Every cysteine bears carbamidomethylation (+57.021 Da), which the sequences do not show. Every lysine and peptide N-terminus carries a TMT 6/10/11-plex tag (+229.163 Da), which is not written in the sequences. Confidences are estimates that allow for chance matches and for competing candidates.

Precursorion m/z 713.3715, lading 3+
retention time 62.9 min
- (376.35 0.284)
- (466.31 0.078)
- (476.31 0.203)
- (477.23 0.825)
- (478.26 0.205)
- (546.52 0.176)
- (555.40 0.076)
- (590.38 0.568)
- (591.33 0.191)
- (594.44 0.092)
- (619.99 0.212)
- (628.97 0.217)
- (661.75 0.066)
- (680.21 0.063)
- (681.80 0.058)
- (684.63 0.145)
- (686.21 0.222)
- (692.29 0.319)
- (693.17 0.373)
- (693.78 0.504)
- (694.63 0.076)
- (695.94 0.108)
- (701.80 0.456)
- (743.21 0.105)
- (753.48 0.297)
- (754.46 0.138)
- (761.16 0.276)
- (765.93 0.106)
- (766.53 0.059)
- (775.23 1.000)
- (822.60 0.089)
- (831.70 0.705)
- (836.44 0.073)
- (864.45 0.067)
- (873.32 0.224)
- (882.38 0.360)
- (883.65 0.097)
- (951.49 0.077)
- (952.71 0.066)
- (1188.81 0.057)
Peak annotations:
y1+ +K: 376.35
y2+ +T: 477.23
y3+ +L: 590.38
y4+ +Y: 753.48
y5+ +E: 882.38
b2+ +VH: 466.31
b5+ +QNQ: 836.44
b6+ +D: 951.49
b6++: 476.31
b8++ +GT: 555.40
b9++ +M[Oxidation]: 628.97
b10++ +E: 693.78
b11++ +Y: 775.23
b12++ +L: 831.70
y5-H2O+: 864.45
b8-H2O++: 546.52
b9-H2O++: 619.99
b11-H2O++: 765.93
b12-H2O++: 822.60
y8++ or b3+: 594.44
b10-H2O++ or b10-NH3++: 684.63
b13-H2O++ or b13-NH3++: 873.32
y2+ isotope: 478.26
y3+ isotope: 591.33
y4+ isotope: 754.46
Suggested sequence: VHQNQDGTM[Oxidation]EYLTK (very strong)
Modified residues: oxidation on M9
Theoretical neutral mass: 2137.0879 Da
Intensity explained: 74%
Bonds covered: 9 of 13
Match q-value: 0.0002
Protein: Signal peptidase complex catalytic subunit SEC11 (PAPYR_965, A0ABQ8UXP8)
Species: Paratrimastix pyriformis

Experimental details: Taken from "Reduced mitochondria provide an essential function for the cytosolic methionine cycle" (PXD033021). The sample was taken from Paratrimastix pyriformis. Proteolysis was carried out with trypsin. The instrument in this experiment was Orbitrap Fusion; ions were fragmented by CID. Fragments were measured at unit resolution, so match them within 0.5 m/z.